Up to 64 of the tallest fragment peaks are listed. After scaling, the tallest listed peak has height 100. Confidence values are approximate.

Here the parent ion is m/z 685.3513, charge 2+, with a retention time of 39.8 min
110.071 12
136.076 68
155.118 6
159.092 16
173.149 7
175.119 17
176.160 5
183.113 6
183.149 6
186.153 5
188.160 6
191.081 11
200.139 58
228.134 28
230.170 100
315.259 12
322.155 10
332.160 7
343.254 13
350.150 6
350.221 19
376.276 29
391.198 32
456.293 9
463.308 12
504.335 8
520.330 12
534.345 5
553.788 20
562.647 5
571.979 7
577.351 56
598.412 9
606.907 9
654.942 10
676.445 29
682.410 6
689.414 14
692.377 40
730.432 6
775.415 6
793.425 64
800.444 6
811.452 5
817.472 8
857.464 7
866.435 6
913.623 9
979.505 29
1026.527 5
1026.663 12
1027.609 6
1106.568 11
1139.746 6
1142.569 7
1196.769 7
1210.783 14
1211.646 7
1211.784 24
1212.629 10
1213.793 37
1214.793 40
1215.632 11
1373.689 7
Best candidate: NLYWTDGGSK[TMT6plex]
Probability correct: 0.99
PTMs: a TMT 6/10/11-plex tag on K10; Calculated monoisotopic mass: 1368.6877 Da; Precursor mass error: +0.3 ppm; Share of listed intensity explained: 53%; Backbone bonds with an ion: 8 of 9; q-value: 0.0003; Source protein: Low-density lipoprotein receptor-related protein 2 (Lrp2, A2ARV4); Location: 796-805; Observed mass: 1368.688 Da; Residues whose order the peaks leave open: N1-L2
Peak identities: 376.276 y1 | 463.308 y2 | 520.330 y3 | 577.351 y4 | 692.377 y5 | 793.425 y6 | 979.505 y7 | 1142.569 y8 | 228.134 b2 | 391.198 b3 | 775.415 y6-H2O | 200.139 a2 | 322.155 int. YW-CO | 350.150 int. YW | 136.076 immonium Y | 159.092 immonium W | 230.170 intact tag

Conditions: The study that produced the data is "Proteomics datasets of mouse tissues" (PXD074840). The sample analysed here came from Mus musculus. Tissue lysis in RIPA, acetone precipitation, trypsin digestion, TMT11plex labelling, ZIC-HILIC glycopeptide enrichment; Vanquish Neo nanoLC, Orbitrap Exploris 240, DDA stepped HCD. Sample details: strain: C57BL/6N; sex: male and female mixed in TMT set. Digestion of the proteins employed trypsin. Fragmentation by HCD; spectra measured on Orbitrap Exploris 240.